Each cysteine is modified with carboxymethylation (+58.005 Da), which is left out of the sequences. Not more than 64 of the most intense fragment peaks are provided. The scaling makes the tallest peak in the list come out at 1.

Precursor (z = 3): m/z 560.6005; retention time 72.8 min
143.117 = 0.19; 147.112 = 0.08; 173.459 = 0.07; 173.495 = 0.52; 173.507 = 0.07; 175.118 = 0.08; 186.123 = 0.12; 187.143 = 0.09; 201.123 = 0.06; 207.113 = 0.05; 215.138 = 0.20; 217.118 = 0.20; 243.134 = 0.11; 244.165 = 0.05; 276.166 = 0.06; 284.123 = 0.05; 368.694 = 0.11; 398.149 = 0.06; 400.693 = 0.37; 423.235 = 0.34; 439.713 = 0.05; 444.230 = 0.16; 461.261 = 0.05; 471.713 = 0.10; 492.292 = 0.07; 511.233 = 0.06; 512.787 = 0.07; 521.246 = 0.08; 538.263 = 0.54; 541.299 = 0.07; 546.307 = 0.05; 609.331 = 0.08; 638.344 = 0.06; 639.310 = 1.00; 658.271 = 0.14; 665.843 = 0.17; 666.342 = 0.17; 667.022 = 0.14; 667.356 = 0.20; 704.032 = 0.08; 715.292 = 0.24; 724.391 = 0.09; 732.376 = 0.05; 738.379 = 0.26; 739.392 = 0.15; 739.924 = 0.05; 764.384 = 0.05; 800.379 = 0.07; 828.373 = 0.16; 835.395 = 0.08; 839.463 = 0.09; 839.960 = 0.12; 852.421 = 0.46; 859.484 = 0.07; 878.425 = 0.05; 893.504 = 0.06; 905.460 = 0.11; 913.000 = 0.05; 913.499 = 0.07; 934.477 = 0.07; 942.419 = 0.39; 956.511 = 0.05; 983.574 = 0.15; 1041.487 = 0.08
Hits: {"VCHLM[+15.9949]GINVTDFTR": "99%"}
Elemental formula: C71H114N20O23S2
Calculated monoisotopic mass: 1678.7807 Da
Error: -0.6 ppm
Explained intensity: 47%
Backbone bonds with an ion: 11 of 13
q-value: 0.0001
Neutral mass: 1678.780 Da
Stretches of unproven order: V1-H3
Labelled peaks:
143.117 = 0.19 ?; 147.112 = 0.08 ?; 173.459 = 0.07 ?; 173.495 = 0.52 ?; 173.507 = 0.07 ?; 175.118 = 0.08 y1; 186.123 = 0.12 ?; 187.143 = 0.09 ?; 201.123 = 0.06 internal VT; 207.113 = 0.05 ?; 215.138 = 0.20 ?; 217.118 = 0.20 ?; 243.134 = 0.11 ?; 244.165 = 0.05 ?; 276.166 = 0.06 y2; 284.123 = 0.05 ?; 368.694 = 0.11 ?; 398.149 = 0.06 b3; 400.693 = 0.37 ?; 423.235 = 0.34 y3; 439.713 = 0.05 ?; 444.230 = 0.16 ?; 461.261 = 0.05 ?; 471.713 = 0.10 b8++; 492.292 = 0.07 ?; 511.233 = 0.06 b4; 512.787 = 0.07 ?; 521.246 = 0.08 b9++; 538.263 = 0.54 y4; 541.299 = 0.07 ?; 546.307 = 0.05 ?; 609.331 = 0.08 ?; 638.344 = 0.06 ?; 639.310 = 1.00 y5; 658.271 = 0.14 b5; 665.843 = 0.17 ?; 666.342 = 0.17 ?; 667.022 = 0.14 ?; 667.356 = 0.20 ?; 704.032 = 0.08 ?; 715.292 = 0.24 b6; 724.391 = 0.09 ?; 732.376 = 0.05 ?; 738.379 = 0.26 y6; 739.392 = 0.15 ?; 739.924 = 0.05 ?; 764.384 = 0.05 ?; 800.379 = 0.07 a7; 828.373 = 0.16 b7; 835.395 = 0.08 y7-NH3; 839.463 = 0.09 ?; 839.960 = 0.12 ?; 852.421 = 0.46 y7; 859.484 = 0.07 ?; 878.425 = 0.05 b8-CH4SO; 893.504 = 0.06 ?; 905.460 = 0.11 ?; 913.000 = 0.05 ?; 913.499 = 0.07 ?; 934.477 = 0.07 ?; 942.419 = 0.39 b8; 956.511 = 0.05 ?; 983.574 = 0.15 ?; 1041.487 = 0.08 b9

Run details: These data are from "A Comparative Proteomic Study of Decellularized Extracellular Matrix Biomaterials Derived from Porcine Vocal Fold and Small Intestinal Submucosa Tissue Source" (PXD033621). Organism(s): Sus scrofa. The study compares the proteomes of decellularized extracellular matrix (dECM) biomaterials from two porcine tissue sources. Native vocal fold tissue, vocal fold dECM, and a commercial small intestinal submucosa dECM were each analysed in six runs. Sample conditions: material: vocal fold; treatment: decellularized. Digestion enzyme: trypsin. Analysis was carried out on Orbitrap Fusion.